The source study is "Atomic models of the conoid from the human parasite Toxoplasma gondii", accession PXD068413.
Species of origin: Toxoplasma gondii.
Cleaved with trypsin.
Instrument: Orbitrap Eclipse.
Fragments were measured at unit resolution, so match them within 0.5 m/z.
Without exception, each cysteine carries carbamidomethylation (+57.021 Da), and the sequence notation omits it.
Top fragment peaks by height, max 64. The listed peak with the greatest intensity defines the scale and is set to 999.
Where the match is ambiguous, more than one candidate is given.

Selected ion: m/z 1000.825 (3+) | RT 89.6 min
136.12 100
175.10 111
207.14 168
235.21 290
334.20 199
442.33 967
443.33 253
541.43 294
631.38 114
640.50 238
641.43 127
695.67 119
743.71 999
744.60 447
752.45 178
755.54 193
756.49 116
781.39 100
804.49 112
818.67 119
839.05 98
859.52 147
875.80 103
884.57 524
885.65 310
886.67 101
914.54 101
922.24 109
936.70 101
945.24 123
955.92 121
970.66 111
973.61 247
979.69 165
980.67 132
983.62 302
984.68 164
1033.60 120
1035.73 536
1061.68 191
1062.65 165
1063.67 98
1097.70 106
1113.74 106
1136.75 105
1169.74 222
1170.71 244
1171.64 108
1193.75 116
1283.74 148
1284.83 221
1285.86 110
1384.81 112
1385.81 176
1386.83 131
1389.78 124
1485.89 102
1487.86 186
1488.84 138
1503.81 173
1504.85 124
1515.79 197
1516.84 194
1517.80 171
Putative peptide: SFVFSEEKN[+0.9840]GYVDITNGEVEDVVPLGR
Match probability: 80%
Measured neutral mass: 2999.453 Da
Peak labels: 175.10 -> y1, 442.33 -> y4, 541.43 -> y5, 640.50 -> y6, 755.54 -> y7, 884.57 -> y8, 983.62 -> y9, 1169.74 -> y11, 1283.74 -> y12, 1384.81 -> y13, 235.21 -> b2, 334.20 -> b3, 1503.81 -> b13, 752.45 -> b13 2+, 859.52 -> b15 2+, 945.24 -> b17 2+, 743.71 -> b13-H2O 2+, 207.14 -> a2, 136.12 -> imm. Y, 443.33 -> y4 isotope, 641.43 -> y6 isotope, 756.49 -> y7 isotope, 885.65 -> y8 isotope, 984.68 -> y9 isotope, 1504.85 -> b13 isotope